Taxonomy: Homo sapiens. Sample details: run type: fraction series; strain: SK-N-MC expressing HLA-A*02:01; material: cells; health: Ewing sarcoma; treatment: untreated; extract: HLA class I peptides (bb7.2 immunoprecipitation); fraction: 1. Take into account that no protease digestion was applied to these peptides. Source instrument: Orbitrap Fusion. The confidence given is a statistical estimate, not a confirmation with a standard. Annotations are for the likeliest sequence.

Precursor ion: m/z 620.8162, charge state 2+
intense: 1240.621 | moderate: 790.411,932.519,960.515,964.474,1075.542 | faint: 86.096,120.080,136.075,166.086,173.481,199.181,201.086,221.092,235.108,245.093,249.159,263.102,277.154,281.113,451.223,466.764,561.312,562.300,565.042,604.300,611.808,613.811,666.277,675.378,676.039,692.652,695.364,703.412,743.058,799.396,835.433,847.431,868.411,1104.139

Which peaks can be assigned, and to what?
86.10  L/I immonium
120.08  F immonium
136.08  Y immonium
166.09  y(1)+
249.16  a(2)+
263.10  y(2)-H2O+
277.15  b(2)+
281.11  y(2)+
451.22  y(4)+
562.30  b(4)+
611.81  prec-H2O++
675.38  b(5)+
790.41  b(6)+
835.43  y(7)+
847.43  b(7)+
932.52  a(8)+
960.52  b(8)+
964.47  y(8)+
1075.54  b(9)+
1240.62  prec+

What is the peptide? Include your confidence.
YLERIDGLDF (confidence 0.99)

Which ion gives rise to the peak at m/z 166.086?
m/z 166.086 is labelled y(1)+, which refers to the last residue (F), charge 1+.

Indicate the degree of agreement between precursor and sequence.
We calculate m/z 620.8141, so the error is +3.5 ppm.